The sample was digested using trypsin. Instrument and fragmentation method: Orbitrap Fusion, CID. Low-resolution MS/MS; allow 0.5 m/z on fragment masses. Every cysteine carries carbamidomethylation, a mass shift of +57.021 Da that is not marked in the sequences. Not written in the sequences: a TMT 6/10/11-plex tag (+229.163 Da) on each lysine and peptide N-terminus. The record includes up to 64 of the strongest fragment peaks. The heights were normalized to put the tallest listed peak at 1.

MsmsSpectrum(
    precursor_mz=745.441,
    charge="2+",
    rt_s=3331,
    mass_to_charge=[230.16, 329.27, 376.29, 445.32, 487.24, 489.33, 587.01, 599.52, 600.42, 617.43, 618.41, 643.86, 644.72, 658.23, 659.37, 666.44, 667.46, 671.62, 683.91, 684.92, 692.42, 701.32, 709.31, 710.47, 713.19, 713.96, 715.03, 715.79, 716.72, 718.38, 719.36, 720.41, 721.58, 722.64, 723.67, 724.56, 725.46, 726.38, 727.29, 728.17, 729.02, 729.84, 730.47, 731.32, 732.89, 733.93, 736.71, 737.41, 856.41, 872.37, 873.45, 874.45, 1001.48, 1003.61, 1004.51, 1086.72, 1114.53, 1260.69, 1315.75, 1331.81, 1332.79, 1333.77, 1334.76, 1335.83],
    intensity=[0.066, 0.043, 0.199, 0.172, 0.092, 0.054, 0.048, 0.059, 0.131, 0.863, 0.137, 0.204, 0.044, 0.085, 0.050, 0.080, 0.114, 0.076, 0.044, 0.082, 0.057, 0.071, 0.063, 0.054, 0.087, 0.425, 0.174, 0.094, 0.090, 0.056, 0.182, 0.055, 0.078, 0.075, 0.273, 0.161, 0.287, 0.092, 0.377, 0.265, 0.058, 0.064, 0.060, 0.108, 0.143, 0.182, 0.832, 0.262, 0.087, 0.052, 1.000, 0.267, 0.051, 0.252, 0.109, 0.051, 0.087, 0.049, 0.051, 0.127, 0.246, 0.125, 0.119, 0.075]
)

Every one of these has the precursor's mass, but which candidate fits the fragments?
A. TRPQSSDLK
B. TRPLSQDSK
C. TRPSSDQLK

C, sequence TRPSSDQLK. Match counts for b and y ions: 6 for A, 4 for B and 10 for C.

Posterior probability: 0.98
Interpreted peaks:
376.29 y1
487.24 b2
489.33 y2
599.52 y3-H2O
600.42 y3-NH3
617.43 y3
618.41 y3 iso1
730.47 a5
736.71 precursor-H2O++
737.41 precursor-NH3++
856.41 b6-NH3
873.45 b6
874.45 b6 iso1
1001.48 b7
1003.61 y7
1004.51 y7 iso1
1086.72 a8
1114.53 b8